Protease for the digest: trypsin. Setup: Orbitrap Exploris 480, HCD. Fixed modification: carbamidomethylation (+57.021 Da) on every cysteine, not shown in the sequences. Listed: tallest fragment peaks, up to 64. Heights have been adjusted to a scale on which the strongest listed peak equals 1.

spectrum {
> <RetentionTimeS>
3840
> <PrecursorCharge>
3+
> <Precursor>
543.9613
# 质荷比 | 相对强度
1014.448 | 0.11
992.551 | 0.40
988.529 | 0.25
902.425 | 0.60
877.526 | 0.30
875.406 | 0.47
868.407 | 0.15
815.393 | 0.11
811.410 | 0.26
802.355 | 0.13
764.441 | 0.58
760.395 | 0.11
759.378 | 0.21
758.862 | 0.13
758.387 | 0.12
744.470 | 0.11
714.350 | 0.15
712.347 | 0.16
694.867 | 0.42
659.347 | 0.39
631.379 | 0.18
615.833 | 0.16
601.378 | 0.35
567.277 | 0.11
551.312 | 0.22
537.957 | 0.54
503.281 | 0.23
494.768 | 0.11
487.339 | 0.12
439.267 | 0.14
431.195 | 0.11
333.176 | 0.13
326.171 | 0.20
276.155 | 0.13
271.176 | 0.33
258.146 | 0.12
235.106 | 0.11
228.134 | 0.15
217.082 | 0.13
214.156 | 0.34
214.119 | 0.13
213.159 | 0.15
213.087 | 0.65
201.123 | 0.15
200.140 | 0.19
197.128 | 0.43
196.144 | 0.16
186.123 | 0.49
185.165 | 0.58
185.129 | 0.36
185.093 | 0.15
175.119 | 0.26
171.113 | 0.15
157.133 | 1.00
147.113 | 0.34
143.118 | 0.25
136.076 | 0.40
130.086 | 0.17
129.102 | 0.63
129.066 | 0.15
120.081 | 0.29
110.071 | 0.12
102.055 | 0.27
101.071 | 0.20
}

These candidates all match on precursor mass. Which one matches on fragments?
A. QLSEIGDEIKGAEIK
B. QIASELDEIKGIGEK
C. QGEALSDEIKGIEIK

B - QIASELDEIKGIGEK.

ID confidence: 0.99
Assignments: a1 = 101.071; imm(E) = 102.055; y1-H2O = 129.102; y1-NH3 = 130.086; y1 = 147.113; a2 = 214.156; int GIG = 228.134; y2-H2O = 258.146; y2 = 276.155; y3 = 333.176; y9²⁺ = 494.768; y5 = 503.281; precursor-H2O³⁺ = 537.957; y10²⁺ = 551.312; y11²⁺ = 615.833; y6 = 631.379; y12²⁺ = 659.347; y13²⁺ = 694.867; b8-H2O = 868.407; y9 = 988.529